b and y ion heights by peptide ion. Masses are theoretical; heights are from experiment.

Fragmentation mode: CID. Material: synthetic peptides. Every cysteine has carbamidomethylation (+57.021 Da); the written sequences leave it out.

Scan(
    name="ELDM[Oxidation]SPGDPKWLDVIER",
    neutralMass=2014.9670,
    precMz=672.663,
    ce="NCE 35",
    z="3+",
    mzs=[209.126,243.134,304.162,316.174,358.161,372.716,417.246,465.756,505.196,516.314,543.742,578.330,592.228,631.341,635.843,664.354,689.281,693.324,712.880,744.425,746.303,750.837,756.396,829.914,856.914,861.329,887.427,921.435,930.504,943.969,1058.599,1086.477,1155.652,1327.700,1712.820],
    intensities=[1,6,8,2,3,8,27,17,9,34,5,999,115,101,37,46,2,5,519,43,5,5,276,46,4,89,129,7,30,5,1,2,12,1,1],
    annotation=["y(3)++","b(2)","y(2)","y(5)++","b(3)","y(6)++","y(3)","y(7)++","b(4)","y(4)","b(10)++","y(9)++","b(5)","y(5)","y(10)++","y(11)++","b(6)","b(12)++","y(12)++","y(6)","b(7)","b(13)++","y(13)++","y(14)++","b(15)++","b(8)","y(15)++","b(16)++","y(7)","y(16)++","y(8)","b(10)","y(9)","y(11)","b(15)"]
)

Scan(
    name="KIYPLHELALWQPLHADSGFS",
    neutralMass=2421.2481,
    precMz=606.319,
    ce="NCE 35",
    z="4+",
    mzs=[203.128,242.186,251.487,253.118,308.197,310.140,332.196,376.726,397.172,405.250,417.193,441.248,455.596,465.719,498.282,502.302,512.199,530.633,533.308,583.236,589.850,614.014,615.386,622.788,640.992,673.343,679.330,682.890,714.849,720.295,724.053,727.697,746.919,752.445,771.391,795.446,851.988,881.488,904.442,920.517,930.432,956.036,994.572,1013.549,1057.065,1058.490,1065.609,1085.576,1178.693,1364.772],
    intensities=[3,8,5,29,2,5,8,53,15,13,6,89,233,72,296,23,40,50,211,31,522,71,46,10,12,12,18,189,39,10,999,24,366,31,16,14,59,20,4,11,177,9,11,34,3,5,9,979,11,6],
    annotation=["b(3)++","b(2)","b(6)+++","y(2)","b(5)++","y(3)","b(8)+++","b(6)++","y(4)","b(3)","y(8)++","b(7)++","b(11)+++","y(9)++","b(12)+++","b(4)","y(5)","b(13)+++","b(9)++","y(6)","b(10)++","b(15)+++","b(5)","y(11)++","y(17)+++","y(18)+++","y(12)++","b(11)++","y(13)++","y(7)","b(19)+++","y(19)+++","b(12)++","b(6)","y(14)++","b(13)++","b(14)++","b(7)","y(16)++","b(15)++","y(9)","b(16)++","b(8)","b(17)++","b(18)++","y(10)","b(9)","b(19)++","b(10)","b(11)"]
)

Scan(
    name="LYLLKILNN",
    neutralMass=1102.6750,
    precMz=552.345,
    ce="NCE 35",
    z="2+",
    mzs=[247.104,277.155,301.187,316.213,360.188,390.239,414.271,429.297,473.272,486.318,495.803,503.323,601.367,631.418,714.451,744.502,827.535,857.586,971.629,990.598],
    intensities=[157,560,1,1,42,305,50,8,91,78,98,217,298,63,438,106,999,605,87,31],
    annotation=["y(2)","b(2)","y(5)++","b(5)++","y(3)","b(3)","y(7)++","b(7)++","y(4)","b(8)++","y(8)++","b(4)","y(5)","b(5)","y(6)","b(6)","y(7)","b(7)","b(8)","y(8)"]
)

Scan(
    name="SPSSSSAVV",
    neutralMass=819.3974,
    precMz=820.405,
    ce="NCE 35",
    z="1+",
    mzs=[272.124,288.192,359.156,375.224,446.188,462.256,533.220,549.288,604.257,636.320,703.326,733.373],
    intensities=[17,1,34,9,44,22,46,8,189,14,999,17],
    annotation=["b(3)","y(3)","b(4)","y(4)","b(5)","y(5)","b(6)","y(6)","b(7)","y(7)","b(8)","y(8)"]
)

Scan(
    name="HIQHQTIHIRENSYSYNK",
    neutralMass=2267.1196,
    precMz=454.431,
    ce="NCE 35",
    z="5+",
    mzs=[131.081,147.113,190.108,212.613,215.447,249.130,251.150,256.129,258.638,261.156,322.667,332.510,337.661,370.205,373.191,379.209,381.177,387.516,422.239,424.219,425.211,438.198,470.897,498.262,502.720,503.267,508.592,511.251,516.268,532.278,542.274,554.804,580.770,584.960,586.633,615.643,637.312,644.326,669.998,673.333,674.314,697.376,705.842,708.012,711.027,745.374,754.397,761.346,762.384,797.914,858.458,875.389,876.937,922.961,1004.432,1004.493],
    intensities=[1,7,1,5,1,3,15,26,20,21,22,25,17,6,21,6,7,2,10,92,31,10,8,20,2,120,3,406,10,999,13,7,44,21,27,62,16,1,6,2,25,4,5,3,1,3,11,4,2,9,4,1,1,1,1,1],
    annotation=["y(2)++","y(1)","b(3)++","y(3)++","b(5)+++","b(6)+++","b(2)","y(4)++","b(4)++","y(2)","b(5)++","b(8)+++","y(5)++","b(9)+++","b(6)++","b(3)","y(6)++","y(9)+++","b(10)+++","y(3)","y(10)+++","y(7)++","y(11)+++","b(8)++","y(8)++","b(12)+++","y(12)+++","y(4)","b(4)","b(13)+++","y(13)+++","b(9)++","y(9)++","y(14)+++","b(14)+++","b(15)+++","y(10)++","b(5)","b(16)+++","y(16)+++","y(5)","b(11)++","y(11)++","b(17)+++","y(17)+++","b(6)","b(12)++","y(6)","y(12)++","b(13)++","b(7)","y(7)","y(14)++","b(15)++","y(8)","b(16)++"]
)

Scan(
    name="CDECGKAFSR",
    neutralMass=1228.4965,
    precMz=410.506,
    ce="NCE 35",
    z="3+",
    mzs=[175.119,205.113,240.632,262.151,276.065,304.679,333.190,405.107,409.219,411.149,413.205,477.727,480.257,484.684,528.200,535.240,565.138,608.352,622.160,665.373,750.255,821.292,825.404,954.446,968.360],
    intensities=[88,23,44,87,67,51,240,999,6,6,14,430,199,26,61,303,43,18,15,9,13,4,2,1,1],
    annotation=["y(1)","y(3)++","y(4)++","y(2)","b(2)","y(5)++","y(6)++","b(3)","y(3)","b(7)++","y(7)++","y(8)++","y(4)","b(8)++","b(9)++","y(9)++","b(4)","y(5)","b(5)","y(6)","b(6)","b(7)","y(7)","y(8)","b(8)"]
)

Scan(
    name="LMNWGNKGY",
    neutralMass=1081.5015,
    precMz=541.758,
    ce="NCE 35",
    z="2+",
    mzs=[182.081,239.103,245.132,359.175,362.674,367.198,419.696,422.710,451.221,481.241,485.216,545.254,602.276,716.318,724.341,838.384,844.413,901.435,969.425],
    intensities=[111,115,238,203,17,89,223,5,95,75,64,5,30,24,338,999,181,202,61],
    annotation=["y(1)","y(2)","b(2)","b(3)","y(6)++","y(3)","y(7)++","b(7)++","b(8)++","y(4)","y(8)++","b(4)","b(5)","b(6)","y(6)","y(7)","b(7)","b(8)","y(8)"]
)